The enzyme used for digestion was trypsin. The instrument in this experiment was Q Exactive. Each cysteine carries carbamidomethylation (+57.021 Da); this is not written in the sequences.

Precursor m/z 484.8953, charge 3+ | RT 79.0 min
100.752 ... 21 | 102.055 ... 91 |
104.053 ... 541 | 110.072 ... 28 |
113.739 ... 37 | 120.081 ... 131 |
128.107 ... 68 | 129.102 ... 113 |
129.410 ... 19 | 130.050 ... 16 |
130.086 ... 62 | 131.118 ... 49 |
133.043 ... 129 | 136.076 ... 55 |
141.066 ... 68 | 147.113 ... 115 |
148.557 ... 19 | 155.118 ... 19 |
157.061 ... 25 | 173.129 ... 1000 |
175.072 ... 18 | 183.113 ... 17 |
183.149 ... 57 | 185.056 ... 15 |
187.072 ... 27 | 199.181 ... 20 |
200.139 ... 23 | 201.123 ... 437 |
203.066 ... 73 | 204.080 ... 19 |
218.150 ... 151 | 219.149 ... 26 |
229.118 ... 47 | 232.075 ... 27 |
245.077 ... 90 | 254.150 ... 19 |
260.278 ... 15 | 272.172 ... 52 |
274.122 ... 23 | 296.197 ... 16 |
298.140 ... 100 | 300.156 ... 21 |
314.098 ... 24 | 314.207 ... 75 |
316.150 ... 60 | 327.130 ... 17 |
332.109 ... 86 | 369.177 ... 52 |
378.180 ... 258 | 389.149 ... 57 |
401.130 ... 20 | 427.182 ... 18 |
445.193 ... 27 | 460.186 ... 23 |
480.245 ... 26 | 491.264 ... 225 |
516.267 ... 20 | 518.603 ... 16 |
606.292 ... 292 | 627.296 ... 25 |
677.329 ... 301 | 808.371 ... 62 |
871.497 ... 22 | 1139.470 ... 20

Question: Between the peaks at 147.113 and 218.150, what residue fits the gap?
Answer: Measured gap 71.037 versus residue mass 71.037: a match to alanine (A).

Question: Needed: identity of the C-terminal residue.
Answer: Lysine, symbol K.

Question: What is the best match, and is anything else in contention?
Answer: SILSDEMADLCAK
Match confidence: 99%

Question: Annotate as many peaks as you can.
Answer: 102.055: imm(E), 104.053: imm(M), 129.102: y1-H2O, 130.086: y1-NH3, 133.043: imm(C(cam)), 147.113: y1, 173.129: a2, 175.072: internal SD-CO, 183.113: b2-H2O, 185.056: internal SD-H2O, 187.072: internal AD, 200.139: y2-H2O, 201.123: b2, 203.066: internal SD, 204.080: internal CA-CO, 218.150: y2, 229.118: internal DL, 232.075: internal CA, 245.077: internal DE, 274.122: internal LC, 296.197: b3-H2O, 298.140: internal LSD-H2O, 300.156: internal ADL, 314.098: internal SDE-H2O, 314.207: b3, 316.150: internal LSD, 332.109: internal SDE, 378.180: y3, 389.149: internal DLC, 445.193: internal LSDE, 460.186: internal ADLC, 491.264: y4, 516.267: b5, 606.292: y5, 627.296: b6-H2O, 677.329: y6, 808.371: y7, 1139.470: y10

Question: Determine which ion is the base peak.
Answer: m/z: 173.129 | Ion: a2 | Description: the first 2 residues (SI), charge 1+, minus CO

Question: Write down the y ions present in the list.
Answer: y1, y2, y3, y4, y5, y6, y7 and y10.

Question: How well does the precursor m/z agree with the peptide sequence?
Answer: Error +0.3 ppm vs. calculated m/z 484.8951.